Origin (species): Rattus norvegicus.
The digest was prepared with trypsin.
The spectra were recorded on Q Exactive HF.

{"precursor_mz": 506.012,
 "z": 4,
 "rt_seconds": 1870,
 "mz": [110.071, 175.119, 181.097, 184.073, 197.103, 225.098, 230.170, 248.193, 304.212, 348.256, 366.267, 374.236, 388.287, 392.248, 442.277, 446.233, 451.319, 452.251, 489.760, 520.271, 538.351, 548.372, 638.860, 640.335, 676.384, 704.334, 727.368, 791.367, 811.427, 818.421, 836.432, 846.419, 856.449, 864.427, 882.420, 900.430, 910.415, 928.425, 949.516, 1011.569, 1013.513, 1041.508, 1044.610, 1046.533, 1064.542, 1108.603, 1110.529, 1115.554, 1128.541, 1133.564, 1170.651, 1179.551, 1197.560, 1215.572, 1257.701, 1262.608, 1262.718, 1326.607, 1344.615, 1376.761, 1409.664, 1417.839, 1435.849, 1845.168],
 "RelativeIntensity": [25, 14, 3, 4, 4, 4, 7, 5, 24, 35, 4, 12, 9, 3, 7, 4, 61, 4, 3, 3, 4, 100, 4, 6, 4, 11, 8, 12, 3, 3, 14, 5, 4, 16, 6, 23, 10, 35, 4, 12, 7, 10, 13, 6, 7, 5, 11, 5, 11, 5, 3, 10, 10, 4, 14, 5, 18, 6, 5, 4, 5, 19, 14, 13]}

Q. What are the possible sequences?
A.
  [TMTpro]-M[Oxidation]HDSHLSSEEPK[TMTpro] (confidence 99%)

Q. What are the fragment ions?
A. 110.07: imm H | 197.10: internal SH-CO | 225.10: internal SH | 451.32: y1 | 452.25: b1 | 548.37: y2 | 640.34: b3-CH4SO | 704.33: b3 | 727.37: b4-CH4SO | 791.37: b4 | 864.43: b5-CH4SO | 900.43: a5 | 910.42: b5-H2O | 928.43: b5 | 1013.51: a6 | 1041.51: b6 | 1064.54: b7-CH4SO | 1110.53: b7-H2O | 1128.54: b7 | 1197.56: b8-H2O | 1215.57: b8 | 1326.61: b9-H2O | 1344.62: b9 | 1409.66: b10-CH4SO

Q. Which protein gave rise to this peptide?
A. Excitatory amino acid transporter 2 (Slc1a2, P31596), residues 18 to 29 (other genes whose proteins hold it: 4).

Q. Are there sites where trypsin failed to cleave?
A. The peptide contains none.

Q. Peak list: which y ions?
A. y1 and y2.